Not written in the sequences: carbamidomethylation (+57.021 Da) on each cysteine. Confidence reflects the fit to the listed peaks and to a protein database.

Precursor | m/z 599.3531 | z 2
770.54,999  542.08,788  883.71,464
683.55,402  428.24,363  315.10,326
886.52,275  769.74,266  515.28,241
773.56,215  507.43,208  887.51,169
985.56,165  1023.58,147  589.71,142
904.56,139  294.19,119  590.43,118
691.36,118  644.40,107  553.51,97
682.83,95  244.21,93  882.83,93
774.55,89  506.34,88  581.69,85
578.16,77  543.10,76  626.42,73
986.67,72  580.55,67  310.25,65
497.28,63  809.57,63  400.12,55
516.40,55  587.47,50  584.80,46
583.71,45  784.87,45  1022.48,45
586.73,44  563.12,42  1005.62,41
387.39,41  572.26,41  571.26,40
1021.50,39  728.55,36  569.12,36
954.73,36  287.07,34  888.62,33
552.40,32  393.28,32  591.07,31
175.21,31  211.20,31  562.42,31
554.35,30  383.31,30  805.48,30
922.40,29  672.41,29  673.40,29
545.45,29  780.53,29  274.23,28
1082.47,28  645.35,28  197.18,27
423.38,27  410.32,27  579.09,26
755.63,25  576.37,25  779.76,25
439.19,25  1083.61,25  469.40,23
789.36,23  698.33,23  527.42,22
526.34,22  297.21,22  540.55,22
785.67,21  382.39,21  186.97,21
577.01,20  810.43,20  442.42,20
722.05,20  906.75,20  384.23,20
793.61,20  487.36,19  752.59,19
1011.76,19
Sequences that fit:
1. NEALNVIK[+6.0201]ER[+6.0201] [30%]
2. NELANVIK[+6.0201]ER[+6.0201] [5%]
Precursor neutral mass: 1196.692 Da
Assigned peaks for the first candidate: 770.54 (y6) | 542.08 (b5 or y9(2+)) | 883.71 (y7) | 428.24 (b4) | 315.10 (b3) | 590.43 (p-18(2+)) | 244.21 (b2) | 310.25 (y2) | 954.73 (y8) | 287.07 (a3) | 410.32 (b4-18) | 297.21 (b3-18) | 752.59 (y6-18)

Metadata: The sample under study is from Saccharomyces cerevisiae. The sample: material: daughter cells; treatment: alpha-factor synchronization; time: one cell cycle after G1 release; fraction: fraction 5. Protease: trypsin. The spectra were recorded on LTQ Orbitrap. Fragment tolerance: 0.5 m/z.